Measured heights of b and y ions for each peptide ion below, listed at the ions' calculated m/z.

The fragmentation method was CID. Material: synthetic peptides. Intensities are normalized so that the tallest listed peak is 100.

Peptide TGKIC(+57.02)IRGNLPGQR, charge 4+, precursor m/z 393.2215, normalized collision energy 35
144.089 1 "b3(2+)", 152.092 1 "y2(2+)", 159.076 1 "b2", 175.119 1 "y1", 229.130 65 "y4(2+)",
277.162 1 "b7(3+)", 280.647 1 "b5(2+)", 285.672 3 "y5(2+)", 287.171 1 "b3", 296.169 1 "b8(3+)",
299.839 1 "y8(3+)", 303.178 4 "y2", 334.183 3 "b9(3+)", 337.533 1 "y9(3+)", 360.199 36 "y3",
371.204 1 "y7(2+)", 371.878 6 "b10(3+)", 400.255 1 "b4", 404.229 1 "b11(3+)", 415.239 1 "b7(2+)",
423.236 1 "b12(3+)", 428.572 1 "y11(3+)", 443.750 1 "b8(2+)", 449.254 1 "y8(2+)", 457.252 50 "y4",
471.270 2 "y12(3+)", 490.277 10 "y13(3+)", 500.771 65 "b9(2+)", 505.796 1 "y9(2+)", 557.313 100 "b10(2+)",
560.286 1 "b5", 570.336 1 "y5", 634.351 1 "b12(2+)", 673.370 1 "b6", 684.379 1 "y6",
698.380 1 "b13(2+)", 829.471 1 "b7", 886.493 1 "b8", 1000.536 1 "b9"

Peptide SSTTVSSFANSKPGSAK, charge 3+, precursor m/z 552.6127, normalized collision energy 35
175.071 6 "b2", 218.150 1 "y2", 230.132 1 "y5(2+)", 276.119 1 "b3", 294.179 1 "y6(2+)",
305.182 1 "y3", 362.203 1 "y4", 377.167 4 "b4", 394.717 6 "y8(2+)", 430.235 8 "y9(2+)",
459.256 10 "y5", 476.235 12 "b5", 503.769 13 "y10(2+)", 547.285 4 "y11(2+)", 563.267 3 "b6",
587.351 1 "y6", 590.801 74 "y12(2+)", 599.291 1 "b12(2+)", 640.336 59 "y13(2+)", 650.299 1 "b7",
674.383 3 "y7", 676.328 2 "b14(2+)", 690.859 50 "y14(2+)", 719.844 9 "b15(2+)", 741.383 100 "y15(2+)",
755.363 1 "b16(2+)", 788.426 1 "y8", 797.368 1 "b8", 859.463 2 "y9", 982.448 1 "b10",
1006.532 1 "y10", 1093.564 1 "y11"

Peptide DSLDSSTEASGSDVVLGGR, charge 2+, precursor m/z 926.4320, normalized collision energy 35
289.162 21 "y3", 316.150 2 "b3", 402.246 54 "y4", 430.235 1 "y9(2+)", 431.177 5 "b4",
473.751 1 "y10(2+)", 501.314 41 "y5", 518.209 6 "b5", 573.791 2 "y12(2+)", 600.383 13 "y6",
605.241 5 "b6", 624.315 1 "y13(2+)", 667.831 1 "y14(2+)", 706.289 8 "b7", 711.347 3 "y15(2+)",
715.410 21 "y7", 768.860 5 "y16(2+)", 802.442 26 "y8", 825.402 13 "y17(2+)", 835.332 27 "b8",
859.463 92 "y9", 868.919 6 "y18(2+)", 906.369 43 "b9", 946.495 100 "y10", 993.401 29 "b10",
1017.532 91 "y11", 1050.422 6 "b11", 1137.454 9 "b12", 1146.575 32 "y12", 1247.623 22 "y13",
1252.481 8 "b13", 1334.655 27 "y14", 1351.550 25 "b14", 1421.687 13 "y15", 1450.618 33 "b15",
1536.714 3 "y16", 1563.702 31 "b16", 1620.724 6 "b17", 1649.798 1 "y17", 1677.745 3 "b18"

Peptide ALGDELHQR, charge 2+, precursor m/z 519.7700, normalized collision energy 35
175.119 4 "y1", 185.128 8 "b2", 242.150 2 "b3", 277.164 1 "y4(2+)", 303.178 26 "y2",
341.685 5 "y5(2+)", 357.177 7 "b4", 399.199 7 "y6(2+)", 427.709 100 "y7(2+)", 432.714 1 "b8(2+)",
440.236 36 "y3", 484.251 32 "y8(2+)", 486.219 5 "b5", 553.320 20 "y4", 599.304 6 "b6",
682.363 23 "y5", 736.362 21 "b7", 797.390 6 "y6", 854.411 65 "y7", 864.421 8 "b8",
967.496 1 "y8"

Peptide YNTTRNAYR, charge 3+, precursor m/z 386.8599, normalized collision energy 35
175.119 4 "y1", 205.113 1 "y3(2+)", 262.135 2 "y4(2+)", 278.114 21 "b2", 318.659 5 "b5(2+)",
338.182 6 "y2", 340.185 4 "y5(2+)", 375.680 73 "b6(2+)", 379.161 8 "b3", 390.709 2 "y6(2+)",
409.219 4 "y3", 411.199 2 "b7(2+)", 441.233 100 "y7(2+)", 480.209 5 "b4", 498.254 40 "y8(2+)",
523.262 8 "y4", 636.310 1 "b5", 679.363 1 "y5", 821.390 1 "b7"

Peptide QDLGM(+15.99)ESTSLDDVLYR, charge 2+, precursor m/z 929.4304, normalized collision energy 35
338.182 24 "y2", 357.177 8 "b3", 414.198 2 "b4", 451.266 53 "y3", 490.756 1 "y8(2+)",
541.280 1 "y9(2+)", 550.335 39 "y4", 561.234 4 "b5", 584.796 1 "y10(2+)", 649.317 1 "y11(2+)",
665.362 48 "y5", 690.276 10 "b6", 722.835 5 "y12(2+)", 751.346 18 "y13(2+)", 777.308 8 "b7",
780.389 81 "y6", 807.888 48 "y14(2+)", 865.401 10 "y15(2+)", 878.356 10 "b8", 893.473 51 "y7",
965.388 4 "b9", 980.505 100 "y8", 1078.472 9 "b10", 1081.552 71 "y9", 1168.584 97 "y10",
1193.499 11 "b11", 1297.627 52 "y11", 1308.526 11 "b12", 1407.594 10 "b13", 1444.662 8 "y12",
1501.684 40 "y13", 1520.678 7 "b14", 1614.768 10 "y14", 1683.742 6 "b15", 1729.795 1 "y15"

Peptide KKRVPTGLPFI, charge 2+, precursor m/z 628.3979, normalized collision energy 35
257.197 1 "b2", 279.170 6 "y2", 305.213 1 "b5(2+)", 376.223 38 "y3", 384.248 1 "b7(2+)",
413.298 3 "b3", 440.790 7 "b8(2+)", 489.307 23 "y4", 489.316 23 "b9(2+)", 500.303 2 "y9(2+)",
512.367 7 "b4", 546.329 1 "y5", 562.851 52 "b10(2+)", 564.350 18 "y10(2+)", 609.419 3 "b5",
647.376 1 "y6", 710.467 1 "b6", 744.429 6 "y7", 767.489 4 "b7", 843.497 4 "y8",
880.573 100 "b8", 977.625 1 "b9", 999.599 6 "y9", 1124.694 1 "b10", 1127.693 4 "y10"

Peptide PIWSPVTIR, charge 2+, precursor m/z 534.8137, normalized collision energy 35
175.119 2 "y1", 211.144 18 "b2", 288.203 2 "y2", 293.190 1 "y5(2+)", 389.251 6 "y3",
397.223 11 "b3", 429.745 1 "y7(2+)", 484.255 15 "b4", 486.287 2 "y8(2+)", 488.319 3 "y4",
581.308 1 "b5", 585.372 24 "y5", 672.404 26 "y6", 680.377 3 "b6", 781.424 1 "b7",
858.483 100 "y7", 894.508 2 "b8", 971.567 4 "y8"

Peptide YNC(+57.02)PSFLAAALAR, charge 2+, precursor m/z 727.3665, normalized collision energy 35
246.156 2 "y2", 278.114 8 "b2", 343.221 1 "y7(2+)", 359.240 5 "y3", 430.277 8 "y4",
438.144 27 "b3", 460.272 1 "y9(2+)", 501.314 12 "y5", 508.798 2 "y10(2+)", 535.197 1 "b4",
572.352 17 "y6", 588.813 53 "y11(2+)", 622.229 1 "b5", 645.835 3 "y12(2+)", 685.436 14 "y7",
769.297 2 "b6", 832.504 6 "y8", 882.381 4 "b7", 919.536 5 "y9", 953.419 3 "b8",
1016.589 100 "y10", 1024.456 3 "b9", 1095.493 3 "b10", 1176.619 16 "y11", 1208.577 3 "b11",
1279.614 1 "b12", 1290.662 1 "y12"

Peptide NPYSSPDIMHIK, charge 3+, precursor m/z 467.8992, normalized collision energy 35
147.113 1 "y1", 199.132 1 "y3(2+)", 212.103 4 "b2", 260.197 3 "y2", 264.652 1 "y4(2+)",
321.194 14 "y5(2+)", 375.166 5 "b3", 378.707 1 "y6(2+)", 397.256 13 "y3", 427.234 16 "y7(2+)",
462.198 100 "b4", 470.750 1 "y8(2+)", 514.266 27 "y9(2+)", 528.296 12 "y4", 549.230 2 "b5",
595.797 33 "y10(2+)", 628.292 6 "b11(2+)", 641.380 5 "y5", 644.324 13 "y11(2+)", 646.283 1 "b6",
756.407 2 "y6", 761.310 8 "b7", 853.460 2 "y7", 874.394 1 "b8", 940.492 1 "y8",
1027.524 1 "y9"

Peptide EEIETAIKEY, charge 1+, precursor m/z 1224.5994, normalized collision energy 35
372.177 4 "b3", 439.219 17 "y3", 501.219 2 "b4", 552.303 14 "y4", 602.267 2 "b5",
623.340 6 "y5", 673.304 34 "b6", 724.388 13 "y6", 786.388 30 "b7", 853.430 6 "y7",
914.483 5 "b8", 966.514 15 "y8", 1043.526 100 "b9", 1095.557 4 "y9"

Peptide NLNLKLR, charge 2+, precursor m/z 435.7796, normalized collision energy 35
175.119 8 "y1", 228.134 26 "b2", 265.195 1 "y4(2+)", 288.203 20 "y2", 292.182 1 "b5(2+)",
322.216 31 "y5(2+)", 342.177 10 "b3", 348.724 2 "b6(2+)", 378.758 27 "y6(2+)", 416.298 26 "y3",
455.261 7 "b4", 529.382 31 "y4", 583.356 1 "b5", 643.425 100 "y5", 696.440 5 "b6",
756.509 2 "y6"

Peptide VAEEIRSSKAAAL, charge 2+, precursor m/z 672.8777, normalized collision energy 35
203.139 4 "y2", 274.176 2 "y3", 300.155 10 "b3", 324.190 2 "y7(2+)", 345.213 5 "y4",
393.211 5 "b7(2+)", 402.240 1 "y8(2+)", 429.198 26 "b4", 458.782 19 "y9(2+)", 473.308 12 "y5",
500.775 11 "b9(2+)", 523.304 30 "y10(2+)", 536.293 72 "b10(2+)", 542.282 26 "b5", 560.340 14 "y6",
571.812 74 "b11(2+)", 587.825 38 "y11(2+)", 607.330 100 "b12(2+)", 623.344 30 "y12(2+)", 647.372 10 "y7",
698.383 39 "b6", 785.415 51 "b7", 803.473 19 "y8", 872.447 59 "b8", 916.557 22 "y9",
1000.542 59 "b9", 1045.600 17 "y10", 1071.579 20 "b10", 1142.616 9 "b11", 1174.643 8 "y11",
1213.654 1 "b12", 1245.680 1 "y12"